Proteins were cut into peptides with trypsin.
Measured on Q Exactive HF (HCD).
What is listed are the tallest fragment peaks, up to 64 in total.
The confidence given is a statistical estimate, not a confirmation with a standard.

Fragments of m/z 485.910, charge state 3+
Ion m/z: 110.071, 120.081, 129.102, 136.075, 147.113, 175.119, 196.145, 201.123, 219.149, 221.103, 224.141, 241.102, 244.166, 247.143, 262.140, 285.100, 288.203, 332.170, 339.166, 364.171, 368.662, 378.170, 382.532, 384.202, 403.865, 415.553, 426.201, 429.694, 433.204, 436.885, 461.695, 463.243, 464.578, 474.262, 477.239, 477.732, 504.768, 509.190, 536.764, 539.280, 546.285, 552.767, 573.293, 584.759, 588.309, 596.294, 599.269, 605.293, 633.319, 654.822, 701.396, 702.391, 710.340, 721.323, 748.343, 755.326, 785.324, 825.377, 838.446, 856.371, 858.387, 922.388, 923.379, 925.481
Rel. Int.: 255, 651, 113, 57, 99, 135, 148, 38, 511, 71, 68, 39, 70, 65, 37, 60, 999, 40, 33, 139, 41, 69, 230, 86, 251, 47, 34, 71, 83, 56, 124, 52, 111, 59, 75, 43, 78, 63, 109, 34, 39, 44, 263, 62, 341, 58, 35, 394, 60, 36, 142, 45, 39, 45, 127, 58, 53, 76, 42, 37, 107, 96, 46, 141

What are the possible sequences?
FVHM(+15.99)SHLNADIR [very strong]

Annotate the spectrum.
| m/z | ion |
|---|---|
| 110.071 | imm. H |
| 120.081 | imm. F |
| 175.119 | y1 |
| 219.149 | a2 |
| 247.143 | b2 |
| 285.100 | internal HM(+15.99) |
| 288.203 | y2 |
| 378.170 | b6(2+) |
| 384.202 | b3 |
| 403.865 | y10(3+) |
| 436.885 | y11(3+) |
| 463.243 | y8(2+) |
| 464.578 | precursor-CH4SO(3+) |
| 474.262 | y4 |
| 509.190 | internal HM(+15.99)SH |
| 536.764 | y9(2+) |
| 573.293 | y10-CH4SO(2+) |
| 584.759 | b10(2+) |
| 588.309 | y5 |
| 596.294 | y10-H2O(2+) |
| 605.293 | y10(2+) |
| 654.822 | y11(2+) |
| 701.396 | y6 |
| 755.326 | b6 |
| 838.446 | y7 |
| 925.481 | y8 |